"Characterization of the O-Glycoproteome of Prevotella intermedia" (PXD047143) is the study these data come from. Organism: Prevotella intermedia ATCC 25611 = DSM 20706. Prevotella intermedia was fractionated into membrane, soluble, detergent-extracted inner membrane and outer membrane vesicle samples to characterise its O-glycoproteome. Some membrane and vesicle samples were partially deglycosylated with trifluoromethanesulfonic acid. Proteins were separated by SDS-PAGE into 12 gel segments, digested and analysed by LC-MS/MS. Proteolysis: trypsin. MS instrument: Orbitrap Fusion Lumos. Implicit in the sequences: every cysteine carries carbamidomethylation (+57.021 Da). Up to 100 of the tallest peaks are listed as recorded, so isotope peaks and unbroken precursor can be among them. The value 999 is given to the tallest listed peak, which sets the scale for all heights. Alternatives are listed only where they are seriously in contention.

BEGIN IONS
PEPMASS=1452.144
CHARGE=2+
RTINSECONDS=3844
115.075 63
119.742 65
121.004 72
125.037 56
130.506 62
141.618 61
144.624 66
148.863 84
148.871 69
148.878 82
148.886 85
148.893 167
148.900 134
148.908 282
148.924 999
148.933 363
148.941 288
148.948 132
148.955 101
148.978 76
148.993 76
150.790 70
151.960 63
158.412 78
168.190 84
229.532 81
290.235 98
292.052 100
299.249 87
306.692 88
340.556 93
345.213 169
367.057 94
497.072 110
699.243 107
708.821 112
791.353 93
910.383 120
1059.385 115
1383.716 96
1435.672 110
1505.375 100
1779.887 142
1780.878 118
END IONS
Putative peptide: GTYMDMMYMPDALHAAISLMEADPTK
ID confidence: 0.60
Neutral mass: 2902.273 Da
Peak labels: 345.213 is y3, 699.243 is b6, 791.353 is y7, 1383.716 is y13, 1779.887 is y17, 1780.878 is y17 M+1